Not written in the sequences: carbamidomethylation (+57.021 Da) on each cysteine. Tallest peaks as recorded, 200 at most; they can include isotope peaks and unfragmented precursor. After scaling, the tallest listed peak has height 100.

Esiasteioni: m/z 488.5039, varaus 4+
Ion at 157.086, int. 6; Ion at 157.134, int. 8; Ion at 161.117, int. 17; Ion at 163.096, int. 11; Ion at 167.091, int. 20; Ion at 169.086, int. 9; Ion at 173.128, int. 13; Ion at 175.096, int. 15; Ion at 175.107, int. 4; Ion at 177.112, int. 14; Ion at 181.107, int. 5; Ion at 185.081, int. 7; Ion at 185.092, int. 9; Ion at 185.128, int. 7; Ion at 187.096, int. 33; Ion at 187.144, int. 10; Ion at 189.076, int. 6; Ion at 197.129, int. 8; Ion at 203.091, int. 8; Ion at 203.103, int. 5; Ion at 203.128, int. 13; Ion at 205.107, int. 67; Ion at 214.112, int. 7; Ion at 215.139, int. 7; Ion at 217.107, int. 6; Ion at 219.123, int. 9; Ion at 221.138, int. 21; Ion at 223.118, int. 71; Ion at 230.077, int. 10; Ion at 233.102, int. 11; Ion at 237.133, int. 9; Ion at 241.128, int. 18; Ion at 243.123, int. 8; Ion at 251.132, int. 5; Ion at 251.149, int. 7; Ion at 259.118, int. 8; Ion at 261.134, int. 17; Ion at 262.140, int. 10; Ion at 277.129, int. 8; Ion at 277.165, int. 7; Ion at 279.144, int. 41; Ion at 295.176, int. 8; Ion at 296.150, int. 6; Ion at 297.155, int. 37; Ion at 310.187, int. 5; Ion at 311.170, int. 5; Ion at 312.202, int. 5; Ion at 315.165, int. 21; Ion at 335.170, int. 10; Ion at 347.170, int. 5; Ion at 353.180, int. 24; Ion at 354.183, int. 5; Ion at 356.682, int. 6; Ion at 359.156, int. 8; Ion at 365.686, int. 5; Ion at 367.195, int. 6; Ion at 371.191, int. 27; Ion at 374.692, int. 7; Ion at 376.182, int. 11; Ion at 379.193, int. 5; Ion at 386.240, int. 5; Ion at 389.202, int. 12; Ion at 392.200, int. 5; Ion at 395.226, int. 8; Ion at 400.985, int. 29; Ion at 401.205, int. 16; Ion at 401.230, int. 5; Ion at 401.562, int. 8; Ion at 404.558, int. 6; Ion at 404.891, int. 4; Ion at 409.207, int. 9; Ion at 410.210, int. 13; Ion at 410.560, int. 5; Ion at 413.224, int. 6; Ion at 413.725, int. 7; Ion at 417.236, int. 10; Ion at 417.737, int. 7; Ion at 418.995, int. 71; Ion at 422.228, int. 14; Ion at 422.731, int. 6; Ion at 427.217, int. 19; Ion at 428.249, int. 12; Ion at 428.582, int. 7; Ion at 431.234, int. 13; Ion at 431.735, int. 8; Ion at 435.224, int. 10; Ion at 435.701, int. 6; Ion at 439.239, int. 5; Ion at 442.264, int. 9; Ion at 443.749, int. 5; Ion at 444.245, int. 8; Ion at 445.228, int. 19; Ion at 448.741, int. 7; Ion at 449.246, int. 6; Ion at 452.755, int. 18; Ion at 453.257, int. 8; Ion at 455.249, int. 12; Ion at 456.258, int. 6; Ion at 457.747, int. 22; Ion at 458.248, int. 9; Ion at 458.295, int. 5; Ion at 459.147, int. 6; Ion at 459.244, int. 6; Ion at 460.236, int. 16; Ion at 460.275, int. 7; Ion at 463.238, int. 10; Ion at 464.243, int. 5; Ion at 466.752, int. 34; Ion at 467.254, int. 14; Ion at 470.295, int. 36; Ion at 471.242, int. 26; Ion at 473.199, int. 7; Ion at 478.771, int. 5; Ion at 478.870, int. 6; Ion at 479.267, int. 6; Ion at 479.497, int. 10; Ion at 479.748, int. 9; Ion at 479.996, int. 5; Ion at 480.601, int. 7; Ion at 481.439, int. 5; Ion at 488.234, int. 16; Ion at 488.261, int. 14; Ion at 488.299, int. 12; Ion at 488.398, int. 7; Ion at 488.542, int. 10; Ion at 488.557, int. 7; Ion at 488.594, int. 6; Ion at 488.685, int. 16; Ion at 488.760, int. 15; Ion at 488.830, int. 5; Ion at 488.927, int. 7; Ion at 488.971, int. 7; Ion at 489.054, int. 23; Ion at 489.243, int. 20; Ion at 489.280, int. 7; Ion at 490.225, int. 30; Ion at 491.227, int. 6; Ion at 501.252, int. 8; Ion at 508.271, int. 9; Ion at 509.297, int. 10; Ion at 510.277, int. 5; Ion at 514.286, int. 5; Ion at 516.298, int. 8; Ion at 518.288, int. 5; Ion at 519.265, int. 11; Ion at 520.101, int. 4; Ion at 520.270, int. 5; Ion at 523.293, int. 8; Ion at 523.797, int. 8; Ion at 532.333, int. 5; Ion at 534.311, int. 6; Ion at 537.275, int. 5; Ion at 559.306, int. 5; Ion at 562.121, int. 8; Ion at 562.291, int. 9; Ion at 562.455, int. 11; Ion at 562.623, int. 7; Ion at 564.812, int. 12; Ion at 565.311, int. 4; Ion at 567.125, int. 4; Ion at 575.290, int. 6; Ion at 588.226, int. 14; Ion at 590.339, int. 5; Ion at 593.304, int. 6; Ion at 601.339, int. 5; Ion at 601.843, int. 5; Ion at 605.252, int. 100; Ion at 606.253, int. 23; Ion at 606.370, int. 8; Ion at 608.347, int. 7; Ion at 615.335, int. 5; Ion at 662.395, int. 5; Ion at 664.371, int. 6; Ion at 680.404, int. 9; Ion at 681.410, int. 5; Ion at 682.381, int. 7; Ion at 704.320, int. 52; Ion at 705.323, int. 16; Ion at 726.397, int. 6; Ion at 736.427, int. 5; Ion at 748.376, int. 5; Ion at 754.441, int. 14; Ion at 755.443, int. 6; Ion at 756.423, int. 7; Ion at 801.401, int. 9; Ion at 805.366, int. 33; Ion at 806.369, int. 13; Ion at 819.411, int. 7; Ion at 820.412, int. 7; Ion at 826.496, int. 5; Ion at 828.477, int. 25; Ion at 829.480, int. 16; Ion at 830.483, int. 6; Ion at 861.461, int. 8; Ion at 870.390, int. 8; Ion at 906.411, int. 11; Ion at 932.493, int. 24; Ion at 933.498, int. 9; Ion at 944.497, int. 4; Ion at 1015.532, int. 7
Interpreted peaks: 376.182: y3 +NDK; 490.225: y4 +N; 605.252: y5 +D; 704.320: y6 +V; 805.366: y7 +T; 906.411: y8 +T; 748.376: b6; 374.692: b6 2+; 861.461: b7 +L; 431.234: b7 2+; 932.493: b8 +A; 466.752: b8 2+; 523.293: b9 2+ +L; 359.156: y3-NH3; 473.199: y4-NH3; 588.226: y5-NH3; 501.252: y9-H2O 2+; 593.304: y11-H2O 2+; 315.165: b5-H2O 2+; 365.686: b6-H2O 2+; 422.228: b7-H2O 2+; 457.747: b8-H2O 2+; 514.286: b9-H2O 2+; 564.812: b10-H2O 2+; 615.335: b11-H2O 2+; 459.147: int DNND; 491.227: int KTCT; 422.731: b7-H2O 2+ isotope; 431.735: b7 2+ isotope; 458.248: b8-H2O 2+ isotope; 467.254: b8 2+ isotope; 523.797: b9 2+ isotope; 565.311: b10-H2O 2+ isotope; 606.253: y5 isotope; 705.323: y6 isotope; 806.369: y7 isotope; 933.498: b8 isotope
Suggested sequence: RKTCTTLALTTVDNNDK [very high]
Mods: only the fixed ones; Monoisotopic mass: 1949.9840 Da; Mass error: +1.3 ppm; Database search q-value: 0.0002; Protein match: Large ribosomal subunit protein eL8 (RpL7A, P46223); Residues: 201-217; Order not fixed by the main ion series: R1-T6, N15-K17

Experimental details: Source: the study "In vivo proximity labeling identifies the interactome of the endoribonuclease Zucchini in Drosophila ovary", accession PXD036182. Organism: Drosophila melanogaster. The sample: material: ovary; extract: streptavidin-enriched biotinylated peptides. The protein sample was treated with trypsin for digestion. Acquisition details: instrument Orbitrap Eclipse, fragmentation HCD.